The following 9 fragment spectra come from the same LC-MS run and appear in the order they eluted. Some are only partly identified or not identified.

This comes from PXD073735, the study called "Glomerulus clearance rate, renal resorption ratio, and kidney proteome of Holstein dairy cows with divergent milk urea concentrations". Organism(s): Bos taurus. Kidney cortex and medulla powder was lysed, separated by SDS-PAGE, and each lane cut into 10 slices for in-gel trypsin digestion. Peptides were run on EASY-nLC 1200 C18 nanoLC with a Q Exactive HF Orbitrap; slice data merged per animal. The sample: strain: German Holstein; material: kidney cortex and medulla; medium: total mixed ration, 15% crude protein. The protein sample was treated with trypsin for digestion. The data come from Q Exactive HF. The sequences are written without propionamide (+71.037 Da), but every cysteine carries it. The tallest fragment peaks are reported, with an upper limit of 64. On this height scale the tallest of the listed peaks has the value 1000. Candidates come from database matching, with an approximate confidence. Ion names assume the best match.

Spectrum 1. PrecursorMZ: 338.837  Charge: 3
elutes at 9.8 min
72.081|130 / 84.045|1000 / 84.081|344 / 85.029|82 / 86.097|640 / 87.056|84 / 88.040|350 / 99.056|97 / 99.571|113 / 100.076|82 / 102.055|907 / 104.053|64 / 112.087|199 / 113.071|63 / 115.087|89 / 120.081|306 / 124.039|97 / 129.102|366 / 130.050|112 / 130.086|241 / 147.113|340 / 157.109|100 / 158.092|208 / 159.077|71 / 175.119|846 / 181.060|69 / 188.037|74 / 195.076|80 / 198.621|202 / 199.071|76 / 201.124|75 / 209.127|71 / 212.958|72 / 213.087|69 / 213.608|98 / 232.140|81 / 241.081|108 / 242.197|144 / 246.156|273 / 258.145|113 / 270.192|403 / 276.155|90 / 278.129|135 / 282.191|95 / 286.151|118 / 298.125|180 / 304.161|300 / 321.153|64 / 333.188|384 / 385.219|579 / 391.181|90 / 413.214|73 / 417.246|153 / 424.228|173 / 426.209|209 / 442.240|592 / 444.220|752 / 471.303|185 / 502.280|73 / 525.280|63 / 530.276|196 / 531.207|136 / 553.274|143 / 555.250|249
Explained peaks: 175.119 is y1 +R | 246.156 is y2 +A | 333.188 is y3 +S | 444.220 is y4 +E(-18.01) | 270.192 is b2 +RL | 385.219 is b3 +D | 442.240 is b4 +G | 157.109 is y1-H2O | 158.092 is y1-NH3 | 426.209 is y4-H2O | 213.608 is y4-H2O^2 | 555.250 is y5-H2O | 278.129 is y5-H2O^2 | 424.228 is b4-H2O | 553.274 is b5-H2O | 242.197 is a2 | 159.077 is int(SA) | 181.060 is int(E(-18.01)S-H2O) | 199.071 is int(E(-18.01)S) | 213.087 is int(EE(-18.01)-CO) | 241.081 is int(EE(-18.01)) | 84.045 is immonium E-H2O | 86.097 is immonium L/I | 88.040 is immonium D | 102.055 is immonium E | 112.087 is immonium R-NH3
Peptide call: RLDGEE(-18.01)SAR (likely); alternatively RLDGE(-18.01)ESAR (unlikely)
Protein's organism: Bos taurus

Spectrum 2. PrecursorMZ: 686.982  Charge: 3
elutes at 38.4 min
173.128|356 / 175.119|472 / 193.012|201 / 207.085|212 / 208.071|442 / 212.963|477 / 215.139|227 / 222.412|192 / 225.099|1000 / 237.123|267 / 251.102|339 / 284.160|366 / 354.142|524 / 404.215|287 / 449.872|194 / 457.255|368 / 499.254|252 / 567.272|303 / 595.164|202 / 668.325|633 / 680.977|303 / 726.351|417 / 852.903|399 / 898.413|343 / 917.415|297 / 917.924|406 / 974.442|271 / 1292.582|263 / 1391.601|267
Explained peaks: 175.119 is y1 +R | 726.351 is y5 | 1292.582 is y10 | 852.903 is y14^2 | 917.415 is y15^2 +E | 225.099 is b2 +SH | 354.142 is b3 +E | 207.085 is b2-H2O | 680.977 is parent-NH3^3 | 917.924 is y15^2 M+1
Peptide call: SHEAEIVEGENHTYCIR picked at isotope +1 (probable)
Mods: only the fixed ones; Order not fixed by the main ion series: S1-H2, A4-V7, E8-H12, T13-I16

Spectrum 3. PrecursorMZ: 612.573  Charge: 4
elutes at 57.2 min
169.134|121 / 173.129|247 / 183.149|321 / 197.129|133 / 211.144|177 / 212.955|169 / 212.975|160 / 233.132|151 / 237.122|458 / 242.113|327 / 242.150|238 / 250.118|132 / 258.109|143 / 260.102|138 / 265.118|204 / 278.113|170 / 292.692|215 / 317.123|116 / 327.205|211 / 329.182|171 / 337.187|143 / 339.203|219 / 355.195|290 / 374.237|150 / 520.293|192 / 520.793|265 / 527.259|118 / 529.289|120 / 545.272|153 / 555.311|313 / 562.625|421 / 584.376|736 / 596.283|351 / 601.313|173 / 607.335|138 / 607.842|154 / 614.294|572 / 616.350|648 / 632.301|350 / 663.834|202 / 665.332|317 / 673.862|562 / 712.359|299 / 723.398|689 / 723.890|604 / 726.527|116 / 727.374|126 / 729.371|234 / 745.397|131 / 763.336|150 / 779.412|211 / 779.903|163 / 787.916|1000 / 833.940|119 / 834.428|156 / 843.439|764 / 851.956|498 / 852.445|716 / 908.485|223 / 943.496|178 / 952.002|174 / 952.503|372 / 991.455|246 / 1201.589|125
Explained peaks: 374.237 is y3 +QVK | 584.376 is y5 +PL | 292.692 is y5^2 | 616.350 is y10^2 | 673.862 is y11^2 +D | 723.398 is y12^2 +V | 787.916 is y13^2 +E | 851.956 is y14^2 +Q | 908.485 is y15^2 +L | 952.002 is y16^2 +S | 278.113 is b2 +W(+3.99)S | 545.272 is b5 +GPL | 632.301 is b6 +S | 745.397 is b7 +L | 607.335 is y10-H2O^2 | 607.842 is y10-NH3^2 | 779.412 is y13-NH3^2 | 843.439 is y14-NH3^2 | 943.496 is y16-NH3^2 | 260.102 is b2-H2O | 317.123 is b3-H2O | 527.259 is b5-H2O | 614.294 is b6-H2O | 727.374 is b7-H2O | 250.118 is a2 | 183.149 is int(PL-CO) | 211.144 is int(PL) | 242.113 is int(SGP) | 242.150 is int(LQ) | 258.109 is int(QE) | 329.182 is int(SLQ) | 339.203 is int(PLQ) | 355.195 is int(SGPL) | 952.503 is y16^2 M+1
Peptide call: W(+3.99)SGPLSLQEVDERPQHPLQVK (probable)
Mods: oxidation to kynurenine on W1; Protein's organism: Bos taurus; Order not fixed by the main ion series: W1-S2, G3-L5, E12-H16, P17-L18, Q19-K21

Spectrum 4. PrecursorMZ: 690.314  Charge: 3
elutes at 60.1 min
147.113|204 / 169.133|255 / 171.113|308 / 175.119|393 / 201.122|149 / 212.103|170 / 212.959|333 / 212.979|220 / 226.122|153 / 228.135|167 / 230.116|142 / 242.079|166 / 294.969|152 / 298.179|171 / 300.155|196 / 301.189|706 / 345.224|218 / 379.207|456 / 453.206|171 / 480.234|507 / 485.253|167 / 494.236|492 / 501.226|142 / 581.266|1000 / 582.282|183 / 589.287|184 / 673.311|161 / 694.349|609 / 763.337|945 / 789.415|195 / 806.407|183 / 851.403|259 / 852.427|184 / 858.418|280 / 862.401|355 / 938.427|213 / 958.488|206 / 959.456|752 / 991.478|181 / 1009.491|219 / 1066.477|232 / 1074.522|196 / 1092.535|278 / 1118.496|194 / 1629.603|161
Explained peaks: 175.119 is y1 +R | 379.207 is y3 +GF | 494.236 is y4 +N(+0.98) | 581.266 is y5 +S | 694.349 is y6 +L | 1066.477 is y9 +DQE
Peptide call: DSDTVKEEVDQELSN(+0.98)GFR (probable)
Mods: deamidation on N15; Protein's organism: Bos taurus; Order not fixed by the main ion series: D1-V9, D10-E12, G16-F17

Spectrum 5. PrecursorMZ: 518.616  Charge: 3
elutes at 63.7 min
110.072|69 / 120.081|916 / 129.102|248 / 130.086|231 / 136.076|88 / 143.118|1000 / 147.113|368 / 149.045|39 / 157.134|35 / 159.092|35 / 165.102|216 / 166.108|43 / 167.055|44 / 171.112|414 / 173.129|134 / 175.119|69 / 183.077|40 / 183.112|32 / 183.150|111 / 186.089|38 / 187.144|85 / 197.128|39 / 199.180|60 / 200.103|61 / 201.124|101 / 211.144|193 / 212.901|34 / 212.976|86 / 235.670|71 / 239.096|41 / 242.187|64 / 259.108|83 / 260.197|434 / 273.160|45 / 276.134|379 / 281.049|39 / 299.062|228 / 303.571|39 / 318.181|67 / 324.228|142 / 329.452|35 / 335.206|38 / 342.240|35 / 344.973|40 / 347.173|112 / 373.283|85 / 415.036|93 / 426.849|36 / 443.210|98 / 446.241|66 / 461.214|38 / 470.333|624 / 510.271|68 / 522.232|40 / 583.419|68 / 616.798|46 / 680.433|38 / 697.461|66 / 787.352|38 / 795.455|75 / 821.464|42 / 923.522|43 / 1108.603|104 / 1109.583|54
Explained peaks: 147.113 is y1 +K | 260.197 is y2 +L | 373.283 is y3 +I | 187.144 is y3^2 | 470.333 is y4 +P | 235.670 is y4^2 | 583.419 is y5 +L | 697.461 is y6 +N | 1108.603 is y10 | 171.112 is b2 +AV | 318.181 is b3 +F | 446.241 is b4 +Q | 129.102 is y1-H2O | 130.086 is y1-NH3 | 242.187 is y2-H2O | 680.433 is y6-NH3 | 795.455 is y7-NH3 | 923.522 is y8-NH3 | 143.118 is a2 | 183.150 is int(LP-CO) | 200.103 is int(QA) | 211.144 is int(LP) | 276.134 is int(FQ) | 324.228 is int(LPI) | 347.173 is int(FQA) | 120.081 is immonium F
Peptide call: AVFQAN(-17.03)QDNLPILK (possible); alternatively AVFQANQ(-17.03)DNLPILK (unlikely); alternatively AVFQANQDN(-17.03)LPILK (unlikely)

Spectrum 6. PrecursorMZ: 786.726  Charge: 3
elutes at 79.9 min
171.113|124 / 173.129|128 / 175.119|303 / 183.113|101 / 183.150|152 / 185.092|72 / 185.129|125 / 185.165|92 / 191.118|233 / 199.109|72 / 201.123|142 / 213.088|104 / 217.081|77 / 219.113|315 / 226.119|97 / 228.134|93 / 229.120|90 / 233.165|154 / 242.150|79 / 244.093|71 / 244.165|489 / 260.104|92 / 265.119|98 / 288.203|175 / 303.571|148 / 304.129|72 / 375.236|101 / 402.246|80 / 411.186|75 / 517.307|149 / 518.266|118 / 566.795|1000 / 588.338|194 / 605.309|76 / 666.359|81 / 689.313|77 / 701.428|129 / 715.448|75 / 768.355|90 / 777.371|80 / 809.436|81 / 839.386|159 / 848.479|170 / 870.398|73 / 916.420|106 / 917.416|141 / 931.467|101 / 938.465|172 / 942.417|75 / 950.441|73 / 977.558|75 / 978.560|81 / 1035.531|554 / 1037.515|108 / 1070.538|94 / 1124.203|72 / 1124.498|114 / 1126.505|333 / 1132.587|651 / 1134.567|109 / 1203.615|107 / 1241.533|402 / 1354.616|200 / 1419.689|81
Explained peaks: 175.119 is y1 +R | 288.203 is y2 +L | 375.236 is y3 +S | 809.436 is y6 +CFL | 1035.531 is y8 +PE | 518.266 is y8^2 | 1132.587 is y9 +P | 566.795 is y9^2 | 1203.615 is y10 +A | 185.129 is b2 +AL | 768.355 is b7 | 839.386 is b8 +A | 938.465 is b9 +V | 1419.689 is b14 | 1134.567 is y20-H2O^2 | 242.150 is int(AAV)
Peptide call: ALYEGYAAVTDAPPECFLSLR picked at isotope +1 (confident)
Mods: only the fixed ones; Protein's organism: Bos taurus; Order not fixed by the main ion series: A1-L2, Y3-A7, T10-D11, C16-L18

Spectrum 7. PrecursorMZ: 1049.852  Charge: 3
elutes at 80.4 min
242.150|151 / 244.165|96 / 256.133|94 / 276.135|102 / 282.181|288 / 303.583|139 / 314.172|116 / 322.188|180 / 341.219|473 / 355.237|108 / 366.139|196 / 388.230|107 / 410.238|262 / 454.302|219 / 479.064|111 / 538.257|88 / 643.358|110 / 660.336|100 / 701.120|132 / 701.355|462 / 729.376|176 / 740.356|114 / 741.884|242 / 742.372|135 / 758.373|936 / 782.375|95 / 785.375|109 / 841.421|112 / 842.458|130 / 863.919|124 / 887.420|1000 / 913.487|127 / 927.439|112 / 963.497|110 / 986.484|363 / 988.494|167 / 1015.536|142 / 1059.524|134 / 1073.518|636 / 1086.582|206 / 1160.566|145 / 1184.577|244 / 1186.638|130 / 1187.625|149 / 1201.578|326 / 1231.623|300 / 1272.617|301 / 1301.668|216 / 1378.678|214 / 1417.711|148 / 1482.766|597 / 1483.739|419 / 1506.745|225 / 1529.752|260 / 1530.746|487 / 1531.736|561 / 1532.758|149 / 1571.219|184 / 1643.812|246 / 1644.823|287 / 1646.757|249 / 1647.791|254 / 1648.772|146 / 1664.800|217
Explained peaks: 388.230 is y3 +NVR | 701.355 is y6 +PSE | 758.373 is y7 +G | 887.420 is y8 +E | 986.484 is y9 +V | 1073.518 is y10 +S | 1201.578 is y11 +Q | 1272.617 is y12 +A | 1482.766 is y14 +PL | 741.884 is y14^2 | 314.172 is b3 +DVV | 988.494 is b8 | 1059.524 is b9 +A | 1160.566 is b10 +T | 1231.623 is b11 +A | 1378.678 is b12 +F | 1506.745 is b13 +Q | 782.375 is b14^2 +G | 1664.800 is b15 +T | 740.356 is y7-H2O | 1184.577 is y11-NH3 | 1647.791 is b15-NH3 | 276.135 is int(FQ) | 282.181 is int(PLA) | 322.188 is int(LHA) | 410.238 is int(PLAQ)
Peptide call: DVVFNYLHATAFQGTPLAQSVEGPSENVR picked at isotope +1 (likely)

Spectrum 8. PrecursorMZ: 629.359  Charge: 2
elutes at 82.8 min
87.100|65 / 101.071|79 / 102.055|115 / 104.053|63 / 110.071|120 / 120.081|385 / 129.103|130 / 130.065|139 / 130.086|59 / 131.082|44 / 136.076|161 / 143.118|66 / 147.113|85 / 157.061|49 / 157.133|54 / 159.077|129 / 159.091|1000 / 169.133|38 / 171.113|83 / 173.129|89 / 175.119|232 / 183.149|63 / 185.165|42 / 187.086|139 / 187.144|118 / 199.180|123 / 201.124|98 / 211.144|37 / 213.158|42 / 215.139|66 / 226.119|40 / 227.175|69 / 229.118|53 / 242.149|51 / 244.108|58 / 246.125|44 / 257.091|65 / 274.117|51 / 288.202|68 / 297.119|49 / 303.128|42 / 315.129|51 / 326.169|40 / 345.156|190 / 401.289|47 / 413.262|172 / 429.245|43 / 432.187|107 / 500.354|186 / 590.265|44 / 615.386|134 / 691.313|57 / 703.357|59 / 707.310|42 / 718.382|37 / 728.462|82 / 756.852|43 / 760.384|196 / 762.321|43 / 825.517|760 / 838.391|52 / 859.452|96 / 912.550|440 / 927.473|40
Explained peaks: 175.119 is y1 +R | 288.202 is y2 +L | 401.289 is y3 +L | 500.354 is y4 +V | 615.386 is y5 +D | 728.462 is y6 +L | 825.517 is y7 +P | 413.262 is y7^2 | 912.550 is y8 +S | 159.077 is b2 +TG | 345.156 is b3 +W | 432.187 is b4 +S | 131.082 is a2 | 183.149 is int(PL-CO) | 185.165 is int(VL-CO) | 199.180 is int(LL-CO) | 201.124 is int(LD-CO) | 211.144 is int(PL) | 213.158 is int(VL) | 227.175 is int(LL) | 229.118 is int(LD) | 244.108 is int(GW) | 246.125 is int(WS-CO) | 274.117 is int(WS) | 326.169 is int(PLD) | 159.091 is immonium W
Peptide call: TGWSPLDVLLR picked at isotope +1 (confident)
Mods: none; Protein's organism: Bos taurus; Order not fixed by the main ion series: T1-G2

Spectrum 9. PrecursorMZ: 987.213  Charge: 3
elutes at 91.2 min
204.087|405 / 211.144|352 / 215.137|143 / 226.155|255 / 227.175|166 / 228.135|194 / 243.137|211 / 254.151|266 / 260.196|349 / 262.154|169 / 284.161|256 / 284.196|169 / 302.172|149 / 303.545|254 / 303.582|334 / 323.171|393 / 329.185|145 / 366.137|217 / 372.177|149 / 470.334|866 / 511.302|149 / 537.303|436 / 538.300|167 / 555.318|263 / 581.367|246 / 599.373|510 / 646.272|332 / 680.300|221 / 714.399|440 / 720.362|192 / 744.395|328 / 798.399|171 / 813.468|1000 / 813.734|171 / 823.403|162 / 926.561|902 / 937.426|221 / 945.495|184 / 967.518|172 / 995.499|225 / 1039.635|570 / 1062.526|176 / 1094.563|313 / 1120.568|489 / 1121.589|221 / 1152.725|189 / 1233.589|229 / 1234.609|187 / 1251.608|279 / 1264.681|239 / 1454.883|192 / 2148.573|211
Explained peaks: 260.196 is y2 +LK | 470.334 is y4 +PL | 599.373 is y5 +E | 714.399 is y6 +D | 813.468 is y7 +V | 926.561 is y8 +L | 1039.635 is y9 +L | 1152.725 is y10 +L | 284.196 is b3 +ALV | 1120.568 is b11 | 1251.608 is b12 +M | 581.367 is y5-H2O | 1233.589 is b12-H2O | 211.144 is int(PL) | 215.137 is int(LT) | 227.175 is int(LL) | 254.151 is int(PGV) | 284.161 is int(SLT-H2O) | 302.172 is int(SLT)
Peptide call: ALVGTFMSALEMPGVSLTLLLVDEPLLK picked at isotope +2 (probable)
Mods: none; Protein's organism: Bos taurus; Order not fixed by the main ion series: A1-V3, G4-E11, P13-T18, P25-L26, L27-K28